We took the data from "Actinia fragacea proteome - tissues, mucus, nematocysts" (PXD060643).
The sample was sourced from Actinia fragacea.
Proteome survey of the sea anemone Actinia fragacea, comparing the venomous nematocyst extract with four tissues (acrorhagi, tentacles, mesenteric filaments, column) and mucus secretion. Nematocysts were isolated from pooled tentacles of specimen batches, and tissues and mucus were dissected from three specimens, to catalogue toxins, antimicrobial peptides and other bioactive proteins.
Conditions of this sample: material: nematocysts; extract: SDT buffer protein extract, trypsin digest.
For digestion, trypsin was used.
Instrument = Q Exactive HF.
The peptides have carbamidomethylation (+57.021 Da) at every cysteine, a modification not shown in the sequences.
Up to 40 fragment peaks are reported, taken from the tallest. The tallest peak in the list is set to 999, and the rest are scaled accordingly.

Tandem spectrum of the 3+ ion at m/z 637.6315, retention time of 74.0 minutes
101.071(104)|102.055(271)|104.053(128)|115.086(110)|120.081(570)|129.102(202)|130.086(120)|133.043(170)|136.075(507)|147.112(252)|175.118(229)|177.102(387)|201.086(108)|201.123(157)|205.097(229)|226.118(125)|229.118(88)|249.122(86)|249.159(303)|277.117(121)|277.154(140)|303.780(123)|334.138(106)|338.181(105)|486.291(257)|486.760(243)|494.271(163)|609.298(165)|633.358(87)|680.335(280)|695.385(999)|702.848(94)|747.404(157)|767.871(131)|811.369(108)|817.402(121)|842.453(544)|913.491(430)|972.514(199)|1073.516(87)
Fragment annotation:
147.112 → y1+
486.291 → y4+
633.358 → y5+
747.404 → y6+
972.514 → y8+
486.760 → y8++
205.097 → b2+
334.138 → b3+
129.102 → y1-H2O+
130.086 → y1-NH3+
177.102 → a2+
101.071 → imm. Q
102.055 → imm. E
120.081 → imm. F
Candidate sequences:
1. GFEFEAEEPQNFPLEK, probability 0.90
Elemental formula: C88H123N19O29 | Monoisotopic mass: 1909.8734 Da | Precursor mass error: -0.4 ppm | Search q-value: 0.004 | Protein match: Sodium/potassium-transporting ATPase subunit alpha (LOC116297980, A0A6P8IAD9) | Location: 622-637 | Observed mass: 1909.873 Da | Order taken from the database: G1-F2, F4-E8, P9-Q10, P13-E15